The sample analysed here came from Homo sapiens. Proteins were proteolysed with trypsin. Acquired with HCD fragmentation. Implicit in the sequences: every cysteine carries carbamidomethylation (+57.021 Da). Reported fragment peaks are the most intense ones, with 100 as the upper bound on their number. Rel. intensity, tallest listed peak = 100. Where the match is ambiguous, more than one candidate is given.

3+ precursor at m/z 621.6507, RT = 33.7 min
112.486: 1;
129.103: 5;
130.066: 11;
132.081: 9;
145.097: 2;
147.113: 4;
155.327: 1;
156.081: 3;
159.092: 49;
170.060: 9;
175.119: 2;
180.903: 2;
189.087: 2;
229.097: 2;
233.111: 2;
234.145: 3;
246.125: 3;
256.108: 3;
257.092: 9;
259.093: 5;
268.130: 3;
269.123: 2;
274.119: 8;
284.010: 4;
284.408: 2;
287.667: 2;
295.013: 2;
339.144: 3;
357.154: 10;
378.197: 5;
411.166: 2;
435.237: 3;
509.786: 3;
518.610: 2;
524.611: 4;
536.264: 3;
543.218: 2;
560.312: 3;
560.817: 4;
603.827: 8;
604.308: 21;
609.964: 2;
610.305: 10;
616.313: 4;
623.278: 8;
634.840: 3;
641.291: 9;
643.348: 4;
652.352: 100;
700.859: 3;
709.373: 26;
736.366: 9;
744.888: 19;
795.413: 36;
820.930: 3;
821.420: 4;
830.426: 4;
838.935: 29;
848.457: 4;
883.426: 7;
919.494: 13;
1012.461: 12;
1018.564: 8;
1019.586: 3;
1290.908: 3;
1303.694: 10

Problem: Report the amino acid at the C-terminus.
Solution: Lysine (K)

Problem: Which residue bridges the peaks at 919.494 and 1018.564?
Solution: Gap of 99.070 observed, consistent with residue mass 99.068 for valine (V).

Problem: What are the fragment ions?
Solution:
m/z 652.352: y(14)(2+)
m/z 159.092: W immonium
m/z 795.413: y(17)(2+)
m/z 838.935: y(18)(2+)
m/z 709.373: y(15)(2+)
m/z 744.888: y(16)(2+)
m/z 919.494: y(10)
m/z 357.154: b(3)-H2O
m/z 1303.694: y(14)
m/z 274.119: b(2)
m/z 1018.564: y(11)
m/z 603.827: y(13)(2+)
m/z 378.197: y(4)
m/z 129.103: y(1)-H2O
m/z 643.348: y(14)-H2O(2+)
m/z 830.426: y(18)-NH3(2+)
m/z 560.817: y(12)(2+) M+1
m/z 147.113: y(1)
m/z 848.457: y(9)
m/z 246.125: a(2)
m/z 700.859: y(15)-NH3(2+)
m/z 560.312: y(12)(2+)
m/z 234.145: y(2)
m/z 536.264: y(6)
m/z 256.108: b(2)-H2O
m/z 509.786: y(11)(2+)
m/z 543.218: b(5)-NH3
m/z 189.087: int(ST)

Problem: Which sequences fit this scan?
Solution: WSTANPSTVAGRVSAGSSK (prob. 99%)

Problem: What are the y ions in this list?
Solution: y1, y2, y4, y6, y9, y10, y11, y12, y13, y14, y15, y16, y17 and y18.

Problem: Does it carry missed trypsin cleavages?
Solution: 1, on the C-terminal side of R12.

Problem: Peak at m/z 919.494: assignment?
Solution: Identity of m/z 919.494: y(10) - the last 10 residues (AGRVSAGSSK), charge 1+.

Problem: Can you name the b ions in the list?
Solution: b2.